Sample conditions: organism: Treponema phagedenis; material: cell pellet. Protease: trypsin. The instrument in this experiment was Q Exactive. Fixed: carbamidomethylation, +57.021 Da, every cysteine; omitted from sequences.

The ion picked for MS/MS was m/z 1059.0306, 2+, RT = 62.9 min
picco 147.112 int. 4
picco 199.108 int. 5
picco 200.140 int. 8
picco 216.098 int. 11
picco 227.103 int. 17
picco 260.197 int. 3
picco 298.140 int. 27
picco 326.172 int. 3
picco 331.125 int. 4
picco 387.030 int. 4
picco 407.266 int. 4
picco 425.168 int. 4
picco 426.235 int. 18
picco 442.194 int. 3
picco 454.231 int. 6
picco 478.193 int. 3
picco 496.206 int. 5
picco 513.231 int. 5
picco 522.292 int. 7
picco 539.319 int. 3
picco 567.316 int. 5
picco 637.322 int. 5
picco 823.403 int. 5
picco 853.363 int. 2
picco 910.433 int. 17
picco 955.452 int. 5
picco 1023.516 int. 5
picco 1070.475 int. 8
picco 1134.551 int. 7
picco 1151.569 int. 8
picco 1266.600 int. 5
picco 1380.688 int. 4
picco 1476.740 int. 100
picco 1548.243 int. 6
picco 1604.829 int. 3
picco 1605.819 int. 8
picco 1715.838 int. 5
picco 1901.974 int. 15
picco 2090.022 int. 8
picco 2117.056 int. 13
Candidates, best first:
1) TNPEAKPIDQISWDDFIK	99%
Chemical formula: C96H145N23O31 | Monoisotopic mass: 2116.0477 Da | Precursor error: -0.5 ppm | Explained intensity: 84% | Bonds covered: 14 of 17 | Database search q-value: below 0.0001 | Protein: Uridylate kinase (FUT82_03945, A0A0B7GRS4) | Residues whose order the peaks leave open: T1-N2, P3-E4, P7-I8
Fragment assignments:
147.112: y(1)
199.108: PE-28 internal
200.140: AK internal
216.098: b(2)
227.103: PE internal
260.197: y(2)
298.140: PEA internal
326.172: PID internal
407.266: y(3)
425.168: b(4)-17
426.235: PEAK internal
442.194: b(4)
454.231: PIDQ internal
496.206: b(5)-17
513.231: b(5)
522.292: y(4)
567.316: PIDQI internal
637.322: y(5)
823.403: y(6)
910.433: y(7)
1023.516: y(8)
1134.551: y(9)-17
1151.569: y(9)
1266.600: y(10)
1476.740: y(12)
1604.829: y(13)
1901.974: y(16)
2117.056: prec